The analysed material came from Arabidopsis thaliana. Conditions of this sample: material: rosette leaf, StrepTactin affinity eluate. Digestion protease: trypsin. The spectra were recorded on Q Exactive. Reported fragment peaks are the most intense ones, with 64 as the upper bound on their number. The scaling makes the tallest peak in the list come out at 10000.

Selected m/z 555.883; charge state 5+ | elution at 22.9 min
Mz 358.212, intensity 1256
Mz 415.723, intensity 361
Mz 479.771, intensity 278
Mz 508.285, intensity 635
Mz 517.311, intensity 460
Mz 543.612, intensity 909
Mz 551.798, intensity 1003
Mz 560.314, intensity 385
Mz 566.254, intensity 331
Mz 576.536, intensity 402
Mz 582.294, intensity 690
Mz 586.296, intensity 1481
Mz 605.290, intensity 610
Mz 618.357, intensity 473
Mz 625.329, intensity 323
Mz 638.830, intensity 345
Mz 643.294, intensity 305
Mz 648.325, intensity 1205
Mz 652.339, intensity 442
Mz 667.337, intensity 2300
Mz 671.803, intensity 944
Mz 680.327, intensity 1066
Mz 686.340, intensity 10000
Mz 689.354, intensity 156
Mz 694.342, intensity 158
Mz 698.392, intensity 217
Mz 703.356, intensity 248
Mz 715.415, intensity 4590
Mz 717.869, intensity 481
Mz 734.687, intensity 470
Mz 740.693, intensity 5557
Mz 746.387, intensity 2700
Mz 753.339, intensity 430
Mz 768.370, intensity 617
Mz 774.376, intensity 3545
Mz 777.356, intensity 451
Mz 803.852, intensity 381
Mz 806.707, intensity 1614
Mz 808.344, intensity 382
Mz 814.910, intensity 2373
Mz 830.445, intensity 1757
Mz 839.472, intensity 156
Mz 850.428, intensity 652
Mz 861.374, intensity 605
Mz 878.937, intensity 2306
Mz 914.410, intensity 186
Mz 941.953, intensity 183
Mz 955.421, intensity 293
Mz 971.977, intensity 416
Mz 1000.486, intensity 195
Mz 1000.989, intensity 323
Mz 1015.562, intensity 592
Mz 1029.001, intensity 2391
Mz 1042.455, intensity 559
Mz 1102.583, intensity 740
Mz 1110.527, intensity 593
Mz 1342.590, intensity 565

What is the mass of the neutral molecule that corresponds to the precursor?
M = (m/z − 1.00728) × 5 = 2774.379 Da.

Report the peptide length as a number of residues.
Residue count: 27.

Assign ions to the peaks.
517.311: y4
618.357: y5 +T
715.415: y6 +P
358.212: y6(2+)
830.445: y7 +D
415.723: y7(2+)
479.771: y8(2+) +K
1015.562: y9 +G
508.285: y9(2+)
1102.583: y10 +S
551.798: y10(2+)
625.329: y11(2+) +F
689.354: y13(2+) +GA
717.869: y14(2+) +G
746.387: y15(2+) +G
814.910: y16(2+) +H
543.612: y16(3+)
850.428: y17(2+) +A
878.937: y18(2+) +G
586.296: y18(3+)
971.977: y19(2+) +W
648.325: y19(3+)
1000.486: y20(2+) +G
667.337: y20(3+)
1029.001: y21(2+) +G
686.340: y21(3+)
1110.527: y22(2+) +Y
740.693: y22(3+)
774.376: y23(3+) +T
698.392: y6-NH3
652.339: y12-NH3(2+)
1000.989: y20(2+) isotope

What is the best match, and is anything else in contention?
IIIDTYGGWGAHGGGAFSGKDPTKVDR [99%]

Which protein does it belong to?
S-adenosylmethionine synthase 3 (METK3, Q9SJL8), residues 254 to 280 (not unique: other genes encoding it, 6).

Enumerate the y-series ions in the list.
y4, y5, y6, y7, y8, y9, y10, y11, y13, y14, y15, y16, y17, y18, y19, y20, y21, y22 and y23.

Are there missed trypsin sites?
Count: 2. Location: after K20 and K24.